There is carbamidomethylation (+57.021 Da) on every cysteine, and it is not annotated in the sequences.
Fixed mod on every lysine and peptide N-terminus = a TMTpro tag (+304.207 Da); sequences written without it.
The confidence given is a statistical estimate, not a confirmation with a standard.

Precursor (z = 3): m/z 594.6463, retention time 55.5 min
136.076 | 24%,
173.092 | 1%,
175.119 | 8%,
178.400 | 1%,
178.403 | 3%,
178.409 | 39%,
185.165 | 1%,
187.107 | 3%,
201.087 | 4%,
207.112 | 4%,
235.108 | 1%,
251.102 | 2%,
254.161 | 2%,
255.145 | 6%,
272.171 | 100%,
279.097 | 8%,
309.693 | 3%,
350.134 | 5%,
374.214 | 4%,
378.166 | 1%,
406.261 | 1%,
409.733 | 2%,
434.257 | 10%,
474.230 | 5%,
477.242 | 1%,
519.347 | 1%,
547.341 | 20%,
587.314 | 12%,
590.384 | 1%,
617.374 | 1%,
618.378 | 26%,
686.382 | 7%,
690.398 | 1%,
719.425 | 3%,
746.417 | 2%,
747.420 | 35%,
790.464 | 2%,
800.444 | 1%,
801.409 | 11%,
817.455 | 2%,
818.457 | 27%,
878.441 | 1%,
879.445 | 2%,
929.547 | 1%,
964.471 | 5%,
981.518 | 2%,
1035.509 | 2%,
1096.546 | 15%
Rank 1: EIAEAYDVLSDPR 0.99
PTMs: only the fixed ones | Formula: C72[13C]7H125N17[15N]2O27 | Bonds covered: 11 of 12 | Protein match: DnaJ homolog subfamily B member 1 (DNAJB1, P25685) | Location: 47-59 | Taxon: Homo sapiens
Ion assignments:
  175.119 y(1)
  272.171 y(2)
  474.230 y(4)
  587.314 y(5)
  686.382 y(6)
  801.409 y(7)
  964.471 y(8)
  1035.509 y(9)
  434.257 b(1)
  547.341 b(2)
  618.378 b(3)
  747.420 b(4)
  818.457 b(5)
  981.518 b(6)
  1096.546 b(7)
  254.161 y(2)-H2O
  255.145 y(2)-NH3
  800.444 b(5)-H2O
  406.261 a(1)
  519.347 a(2)
  590.384 a(3)
  719.425 a(4)
  790.464 a(5)
  173.092 internal AE-CO
  201.087 internal AE
  207.112 internal AY-CO
  235.108 internal AY
  251.102 internal YD-CO
  279.097 internal YD
  350.134 internal AYD
  378.166 internal YDV
  136.076 immonium Y

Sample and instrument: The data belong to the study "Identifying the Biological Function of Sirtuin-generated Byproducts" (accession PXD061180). Species: Homo sapiens. Recorded for this sample: strain: HCT116; material: cell lysate; extract: soluble fraction after 48-58 °C heat gradient; multiplexed treatments: water control, O-acetyl-ADP-ribose, ADP-ribose, nicotinamide, NAD, AMP (1 mM each). Proteins were subjected to digestion with trypsin. Peptides were fragmented with HCD and the spectra were recorded on Orbitrap Fusion Lumos.